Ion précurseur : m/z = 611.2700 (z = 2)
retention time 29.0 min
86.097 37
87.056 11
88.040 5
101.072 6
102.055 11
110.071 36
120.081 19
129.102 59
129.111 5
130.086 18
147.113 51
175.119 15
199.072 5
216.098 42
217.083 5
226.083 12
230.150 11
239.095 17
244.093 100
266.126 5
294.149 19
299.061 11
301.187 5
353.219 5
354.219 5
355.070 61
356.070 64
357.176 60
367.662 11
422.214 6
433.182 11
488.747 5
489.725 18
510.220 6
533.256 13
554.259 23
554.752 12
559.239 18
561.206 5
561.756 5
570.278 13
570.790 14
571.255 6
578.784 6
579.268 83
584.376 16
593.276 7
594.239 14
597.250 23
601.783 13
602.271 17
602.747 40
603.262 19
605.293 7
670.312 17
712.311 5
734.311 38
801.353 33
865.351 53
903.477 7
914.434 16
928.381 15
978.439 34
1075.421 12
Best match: NEIMHSSEM(ox)K (secure)
Modified residues: oxidation on M9
Precursor error: +7.3 ppm
Matched intensity: 68%
Backbone bonds with an ion: 7 of 9
Precursor neutral mass: 1220.525 Da
Order not fixed by the main ion series: N1-E2, S7-E8
Fragment annotation:
y1+ 147.113
y2+ 294.149
y4+ 510.220
y5+ 597.250
y6+ 734.311
y6++ 367.662
y7+ 865.351
y7++ 433.182
y8+ 978.439
y8++ 489.725
b2+ 244.093
b3+ 357.176
b6+ 712.311
b8+ 928.381
b9+ 1075.421
y1-H2O+ 129.102
y1-NH3+ 130.086
y2-CH4SO+ 230.150
y5-CH4SO+ 533.256
y6-CH4SO+ 670.312
y7-CH4SO+ 801.353
y8-CH4SO+ 914.434
b2-H2O+ 226.083
a1+ 87.056
a2+ 216.098
precursor-CH4SO++ 579.268
precursor-NH3++ 602.747
int. SE-H2O 199.072
int. SE 217.083
immonium L/I 86.097
immonium E 102.055
immonium H 110.071

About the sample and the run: The biological source of the sample is Homo sapiens. Sample details: material: glioblastoma cell line cells. How were the ions fragmented? By HCD.